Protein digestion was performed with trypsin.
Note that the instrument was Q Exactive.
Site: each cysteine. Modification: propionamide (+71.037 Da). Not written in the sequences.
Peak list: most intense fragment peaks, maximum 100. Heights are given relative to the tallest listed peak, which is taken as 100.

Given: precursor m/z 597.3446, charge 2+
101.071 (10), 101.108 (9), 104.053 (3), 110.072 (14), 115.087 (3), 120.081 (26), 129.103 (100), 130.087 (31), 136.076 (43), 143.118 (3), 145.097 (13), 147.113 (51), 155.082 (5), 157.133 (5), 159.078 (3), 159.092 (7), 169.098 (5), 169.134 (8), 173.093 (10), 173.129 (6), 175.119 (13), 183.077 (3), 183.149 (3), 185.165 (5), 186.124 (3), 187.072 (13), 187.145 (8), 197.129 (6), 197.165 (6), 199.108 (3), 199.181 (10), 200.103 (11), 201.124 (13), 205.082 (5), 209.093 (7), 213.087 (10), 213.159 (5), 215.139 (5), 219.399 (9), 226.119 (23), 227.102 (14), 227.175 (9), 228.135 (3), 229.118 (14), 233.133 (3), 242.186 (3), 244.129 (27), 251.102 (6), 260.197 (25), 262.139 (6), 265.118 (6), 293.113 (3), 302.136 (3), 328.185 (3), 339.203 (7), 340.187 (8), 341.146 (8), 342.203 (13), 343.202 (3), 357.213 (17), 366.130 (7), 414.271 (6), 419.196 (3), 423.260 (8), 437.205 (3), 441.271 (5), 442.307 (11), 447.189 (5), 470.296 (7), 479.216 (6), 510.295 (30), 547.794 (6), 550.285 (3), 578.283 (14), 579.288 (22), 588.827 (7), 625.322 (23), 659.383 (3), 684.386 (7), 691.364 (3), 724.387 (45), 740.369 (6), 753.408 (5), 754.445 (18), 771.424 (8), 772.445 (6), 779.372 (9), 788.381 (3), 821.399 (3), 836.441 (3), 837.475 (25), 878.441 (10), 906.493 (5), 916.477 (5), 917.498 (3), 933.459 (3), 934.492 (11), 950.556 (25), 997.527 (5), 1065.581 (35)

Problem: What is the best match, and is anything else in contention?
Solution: KDLIVDSYLK - 0.99

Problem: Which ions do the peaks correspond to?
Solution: 101.108 = a1, 129.103 = y1-H2O, 130.087 = y1-NH3, 136.076 = Y immonium, 147.113 = y1, 185.165 = internal-IV-CO, 199.181 = internal-LI-CO, 201.124 = internal-DL-CO, 213.159 = internal-IV, 226.119 = b2-H2O, 227.102 = b2-NH3, 227.175 = internal-LI, 229.118 = internal-DL, 242.186 = y2-H2O, 244.129 = b2, 251.102 = internal-SY, 260.197 = y2, 302.136 = internal-VDS, 328.185 = internal-IVD, 339.203 = b3-H2O, 340.187 = b3-NH3, 342.203 = internal-DLI, 357.213 = b3, 366.130 = internal-DSY, 423.260 = y3, 441.271 = internal-DLIV, 470.296 = b4, 479.216 = internal-DSYL, 510.295 = y4, 588.827 = precursor-NH3++, 625.322 = y5, 684.386 = b6, 724.387 = y6, 753.408 = b7-H2O, 771.424 = b7, 837.475 = y7, 906.493 = a8, 916.477 = b8-H2O, 934.492 = b8, 950.556 = y8, 1065.581 = y9

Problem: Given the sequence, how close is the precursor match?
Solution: theoretical_mz=597.3424; error=+3.6 ppm.

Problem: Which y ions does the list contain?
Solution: y1, y2, y3, y4, y5, y6, y7, y8 and y9.

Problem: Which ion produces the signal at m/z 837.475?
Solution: m/z 837.475 = y7; the last 7 residues (IVDSYLK), charge 1+.